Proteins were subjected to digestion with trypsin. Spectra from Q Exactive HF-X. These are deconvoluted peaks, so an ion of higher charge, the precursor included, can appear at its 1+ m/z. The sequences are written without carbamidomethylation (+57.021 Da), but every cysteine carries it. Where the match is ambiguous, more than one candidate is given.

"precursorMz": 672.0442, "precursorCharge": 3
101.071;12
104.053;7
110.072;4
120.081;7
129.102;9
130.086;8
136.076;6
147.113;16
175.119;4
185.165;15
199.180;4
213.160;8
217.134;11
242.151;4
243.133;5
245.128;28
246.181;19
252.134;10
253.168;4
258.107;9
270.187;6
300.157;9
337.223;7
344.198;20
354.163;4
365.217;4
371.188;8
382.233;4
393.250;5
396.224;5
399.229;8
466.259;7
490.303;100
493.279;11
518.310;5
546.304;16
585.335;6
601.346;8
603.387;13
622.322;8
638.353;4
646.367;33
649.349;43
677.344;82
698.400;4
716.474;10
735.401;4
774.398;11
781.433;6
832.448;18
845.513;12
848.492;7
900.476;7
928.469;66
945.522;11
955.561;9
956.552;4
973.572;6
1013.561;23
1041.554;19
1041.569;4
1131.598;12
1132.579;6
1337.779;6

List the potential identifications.
LREFMPPGLQELIPFVK
ID confidence: very high, 99%
Other possibilities: none in contention

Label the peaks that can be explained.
{"Imm-Q": 101.07, "Imm-M": 104.05, "Imm-F": 120.08, "y_1-H2O": 129.10, "y_1-NH3": 130.09, "y_1": 147.11, "internal-PF-CO": 217.13, "internal-LQ": 242.15, "internal-EL": 243.13, "internal-PF": 245.13, "y_2": 246.18, "internal-PPG": 252.13, "b_2-NH3": 253.17, "internal-QE": 258.11, "internal-PFV": 344.20, "internal-PPGL": 365.22, "y_3": 393.25, "internal-PGLQ": 396.22, "y_4": 490.30, "internal-PPGLQ": 493.28, "a_4": 518.31, "b_4": 546.30, "y_5": 603.39, "internal-PPGLQE": 622.32, "internal-PGLQEL": 638.35, "a_5": 649.35, "b_5": 677.34, "y_6": 716.47, "b_6": 774.40, "y_7": 845.51, "a_8": 900.48, "b_8": 928.47, "y_8-H2O": 955.56, "y_8-NH3": 956.55, "y_8": 973.57, "a_9": 1013.56, "b_9": 1041.55, "y_12": 1337.78}

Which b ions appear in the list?
b4, b5, b6, b8 and b9.